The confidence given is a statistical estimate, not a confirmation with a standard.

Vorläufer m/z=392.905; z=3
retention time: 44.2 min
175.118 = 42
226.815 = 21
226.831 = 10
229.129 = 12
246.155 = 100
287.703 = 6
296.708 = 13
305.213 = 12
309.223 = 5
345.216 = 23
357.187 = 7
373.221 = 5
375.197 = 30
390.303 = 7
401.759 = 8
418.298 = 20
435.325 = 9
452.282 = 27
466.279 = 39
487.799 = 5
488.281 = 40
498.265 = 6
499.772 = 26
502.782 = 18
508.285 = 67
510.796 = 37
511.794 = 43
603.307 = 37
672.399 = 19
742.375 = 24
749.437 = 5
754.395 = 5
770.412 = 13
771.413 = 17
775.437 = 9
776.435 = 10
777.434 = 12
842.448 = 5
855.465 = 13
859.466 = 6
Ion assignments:
- 175.118: y1 +R
- 246.155: y2 +A
- 375.197: y3 +E
- 488.281: y4 +L
- 603.307: y5 +D
- 418.298: b1 +[TMTpro]-L
- 287.703: b2^2+ +R
- 345.216: b3^2+ +D
- 401.759: b4^2+ +L
- 466.279: b5^2+ +E
- 229.129: y2-NH3
- 357.187: y3-H2O
- 742.375: y6-NH3
- 672.399: b3-NH3
- 390.303: a1
- 305.213: intact tag
Best hit: [TMTpro]-LRDLEAR (99%)
Modified residues: a TMTpro tag on the N-terminus
Bond coverage: 6 of 6
Residues the ladder does not order: none

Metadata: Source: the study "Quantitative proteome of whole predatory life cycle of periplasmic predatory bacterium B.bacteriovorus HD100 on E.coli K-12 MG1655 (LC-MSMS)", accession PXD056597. Material from Bdellovibrio bacteriovorus HD100 was analysed. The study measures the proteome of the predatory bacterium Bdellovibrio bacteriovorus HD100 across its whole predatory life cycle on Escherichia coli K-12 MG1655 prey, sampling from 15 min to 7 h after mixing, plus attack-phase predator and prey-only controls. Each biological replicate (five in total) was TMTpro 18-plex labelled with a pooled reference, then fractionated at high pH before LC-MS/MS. Recorded for this sample: strain: HD100 and K-12 MG1655; material: cell pellet; genotype: wild type; medium: Ca/HEPES buffer. Cleavage enzyme: trypsin. Data were collected on Orbitrap Fusion Lumos.